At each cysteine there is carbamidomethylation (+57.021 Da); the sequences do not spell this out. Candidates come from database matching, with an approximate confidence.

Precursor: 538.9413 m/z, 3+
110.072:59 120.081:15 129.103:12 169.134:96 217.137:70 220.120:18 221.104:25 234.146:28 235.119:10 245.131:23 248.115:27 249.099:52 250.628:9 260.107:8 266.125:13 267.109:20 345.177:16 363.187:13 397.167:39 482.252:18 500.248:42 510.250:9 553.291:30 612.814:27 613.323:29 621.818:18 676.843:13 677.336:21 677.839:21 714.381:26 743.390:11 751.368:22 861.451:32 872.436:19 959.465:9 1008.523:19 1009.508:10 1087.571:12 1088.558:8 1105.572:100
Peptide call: LMQHPFFTLHESK
P(correct): 0.99
Modifications: none; Formula: C75H111N19O19S; Calculated mass: 1613.8024 Da; Backbone bonds with an ion: 10 of 12; Protein match: Dual specificity mitogen-activated protein kinase kinase 6 (MAP2K6, P52564)
Labelled peaks: 110.07: immonium H, 120.08: immonium F, 129.10: y(1)-H2O, 217.14: a(2), 234.15: y(2), 235.12: int. HP, 245.13: b(2), 249.10: int. HE-H2O, 250.63: y(4)²⁺, 260.11: int. MQ, 266.13: int. QH, 267.11: int. HE, 345.18: y(3)-H2O, 363.19: y(3), 397.17: int. MQH, 500.25: y(4), 510.25: b(4), 553.29: y(9)²⁺, 612.81: y(10)-H2O²⁺, 621.82: y(10)²⁺, 676.84: y(11)-H2O²⁺, 677.34: y(11)-NH3²⁺, 677.84: y(11)-NH3²⁺ isotope, 714.38: y(6), 743.39: int. PFFTLH, 751.37: y(12)²⁺, 861.45: y(7), 1008.52: y(8), 1087.57: y(9)-H2O, 1088.56: y(9)-NH3, 1105.57: y(9)

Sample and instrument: Biological source: Homo sapiens. Frag. method: HCD.